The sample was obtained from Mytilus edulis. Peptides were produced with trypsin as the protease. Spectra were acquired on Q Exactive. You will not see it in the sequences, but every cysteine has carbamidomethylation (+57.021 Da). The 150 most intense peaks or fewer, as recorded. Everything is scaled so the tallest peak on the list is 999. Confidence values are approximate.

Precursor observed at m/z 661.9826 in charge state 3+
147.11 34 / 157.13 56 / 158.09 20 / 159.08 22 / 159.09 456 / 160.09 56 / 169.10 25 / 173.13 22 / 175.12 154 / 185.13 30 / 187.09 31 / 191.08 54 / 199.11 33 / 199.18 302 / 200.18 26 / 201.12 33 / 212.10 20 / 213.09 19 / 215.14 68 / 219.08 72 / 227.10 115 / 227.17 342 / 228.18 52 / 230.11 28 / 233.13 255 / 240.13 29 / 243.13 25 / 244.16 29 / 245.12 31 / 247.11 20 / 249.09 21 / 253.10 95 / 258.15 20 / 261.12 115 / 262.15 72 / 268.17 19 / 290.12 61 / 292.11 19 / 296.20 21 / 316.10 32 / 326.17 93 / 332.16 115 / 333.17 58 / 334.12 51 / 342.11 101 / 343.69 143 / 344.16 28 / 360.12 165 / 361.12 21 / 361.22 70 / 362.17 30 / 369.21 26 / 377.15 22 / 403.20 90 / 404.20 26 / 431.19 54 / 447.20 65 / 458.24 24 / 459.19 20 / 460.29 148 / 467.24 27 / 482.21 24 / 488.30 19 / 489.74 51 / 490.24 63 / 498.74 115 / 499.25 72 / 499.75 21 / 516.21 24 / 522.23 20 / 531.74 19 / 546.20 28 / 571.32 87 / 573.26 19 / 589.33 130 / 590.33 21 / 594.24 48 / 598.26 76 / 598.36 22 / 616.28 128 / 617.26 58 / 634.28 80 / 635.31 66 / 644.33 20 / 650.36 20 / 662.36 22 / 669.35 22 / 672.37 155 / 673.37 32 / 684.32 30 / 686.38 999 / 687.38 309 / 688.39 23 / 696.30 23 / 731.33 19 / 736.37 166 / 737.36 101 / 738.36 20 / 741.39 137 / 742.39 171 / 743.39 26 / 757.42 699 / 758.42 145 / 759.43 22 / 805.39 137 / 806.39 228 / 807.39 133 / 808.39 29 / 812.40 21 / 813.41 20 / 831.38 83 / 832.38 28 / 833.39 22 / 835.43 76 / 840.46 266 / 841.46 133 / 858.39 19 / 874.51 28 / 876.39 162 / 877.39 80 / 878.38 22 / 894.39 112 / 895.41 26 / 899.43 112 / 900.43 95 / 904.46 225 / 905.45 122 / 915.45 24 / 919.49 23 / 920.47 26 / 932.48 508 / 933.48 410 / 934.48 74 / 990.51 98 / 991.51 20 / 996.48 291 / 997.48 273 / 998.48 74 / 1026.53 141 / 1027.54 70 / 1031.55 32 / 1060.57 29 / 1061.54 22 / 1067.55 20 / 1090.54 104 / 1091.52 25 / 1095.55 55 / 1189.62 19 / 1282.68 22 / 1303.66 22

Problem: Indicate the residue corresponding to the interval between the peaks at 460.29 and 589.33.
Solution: The spacing comes out at 129.04. That corresponds to glutamate (E), residue mass 129.04.

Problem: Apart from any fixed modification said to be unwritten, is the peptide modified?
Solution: Yes, namely oxidation on M3 and oxidation on M10.

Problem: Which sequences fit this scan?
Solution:
#1 QTM[Oxidation]VGTPYWM[Oxidation]APEVVSR (0.99)

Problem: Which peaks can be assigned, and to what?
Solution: y1-NH3 at 158.09, int. GT at 159.08, imm W at 159.09, imm W M+1 at 160.09, int. AP at 169.10, y1 at 175.12, int. M[Oxidation]A-CO at 191.08, int. TP at 199.11, b2-H2O at 212.10, b2-NH3 at 213.09, int. M[Oxidation]A at 219.08, int. PE at 227.10, b2 at 230.11, int. PY-CO at 233.13, int. VGT-H2O at 240.13, y2-NH3 at 245.12, int. M[Oxidation]V at 247.11, int. TM[Oxidation] at 249.09, int. VGT at 258.15, int. PY at 261.12, y2 at 262.15, int. PEV at 326.17, int. WM[Oxidation] at 334.12, y6(2+) at 343.69, int. TPY-H2O at 344.16, b3-NH3 at 360.12, b3-NH3 M+1 at 361.12, y3 at 361.22, int. TPY at 362.17, b3 at 377.15, int. PYW at 447.20, b4-NH3 at 459.19, y4 at 460.29, b5-NH3 at 516.21, y5-H2O at 571.32, y5 at 589.33, y5 M+1 at 590.33, int. PYWM[Oxidation] at 594.24, b6-H2O at 616.28, b6-NH3 at 617.26, b6 at 634.28, y6-NH3 at 669.35, y6 at 686.38, y6 M+1 at 687.38, y6 M+2 at 688.39, b7 at 731.33, y7 at 757.42, y7 M+1 at 758.42, y7 M+2 at 759.43, y8-CH4SO at 840.46, y8-CH4SO M+1 at 841.46, b8-H2O at 876.39, b8-H2O M+1 at 877.39, b8 at 894.39, y8 at 904.46, y8 M+1 at 905.45, y9-CH4SO at 1026.53, y9-CH4SO M+1 at 1027.54, y9 at 1090.54

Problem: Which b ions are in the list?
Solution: b2, b3, b6, b7 and b8.

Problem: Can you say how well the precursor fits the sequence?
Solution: The calculated value is m/z 661.9816, and the resulting error is +1.5 ppm.

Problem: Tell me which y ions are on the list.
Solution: y1, y2, y3, y4, y5, y6, y7, y8 and y9.

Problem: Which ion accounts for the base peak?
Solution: m/z 686.38 corresponds to y6, i.e. the last 6 residues (PEVVSR), charge 1+.